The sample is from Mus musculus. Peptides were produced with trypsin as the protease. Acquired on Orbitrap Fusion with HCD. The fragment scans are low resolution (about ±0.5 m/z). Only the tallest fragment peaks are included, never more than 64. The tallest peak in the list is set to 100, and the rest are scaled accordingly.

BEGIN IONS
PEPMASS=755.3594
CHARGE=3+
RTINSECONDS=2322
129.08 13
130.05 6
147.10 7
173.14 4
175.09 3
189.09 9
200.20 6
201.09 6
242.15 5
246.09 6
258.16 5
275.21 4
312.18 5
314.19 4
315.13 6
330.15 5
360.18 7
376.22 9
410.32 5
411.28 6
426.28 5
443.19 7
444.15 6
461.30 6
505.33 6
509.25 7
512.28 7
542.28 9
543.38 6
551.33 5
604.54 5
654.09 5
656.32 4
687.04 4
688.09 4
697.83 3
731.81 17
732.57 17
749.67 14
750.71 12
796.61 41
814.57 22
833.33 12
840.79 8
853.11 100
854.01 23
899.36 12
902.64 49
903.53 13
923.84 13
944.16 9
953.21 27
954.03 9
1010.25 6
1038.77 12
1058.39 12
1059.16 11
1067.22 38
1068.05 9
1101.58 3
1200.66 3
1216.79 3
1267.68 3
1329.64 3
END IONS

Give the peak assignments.
147.10  y1 +K
275.21  y2 +Q
376.22  y3 +T
505.33  y4 +E
654.09  y11^2
731.81  y13^2 +GV
796.61  y14^2 +E
853.11  y15^2 +I
902.64  y16^2 +V
953.21  y17^2 +T
1010.25  y18^2 +N
1038.77  y19^2 +G
1067.22  y20^2 +G
189.09  b2 +MG
246.09  b3 +G
360.18  b4 +N
129.08  y1-H2O
258.16  y2-NH3
833.33  y7-NH3
944.16  y17-H2O^2
443.19  b5-H2O
542.28  b6-H2O
656.32  b7-NH3
1058.39  y20-H2O^2 or y20-NH3^2
749.67  p-H2O^3

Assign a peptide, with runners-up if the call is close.
MGGNTVIEGVNDRADMVETQK
Reliability: secure, 99%

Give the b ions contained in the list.
b2, b3 and b4.

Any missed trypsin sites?
The count is 1, after R13.

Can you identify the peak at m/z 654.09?
Identity of m/z 654.09: y11^2 - the last 11 residues (NDRADMVETQK), charge 2+.

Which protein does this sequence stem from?
Unconventional myosin-Va (Myo5c, E9Q1F5), residues 288 to 308.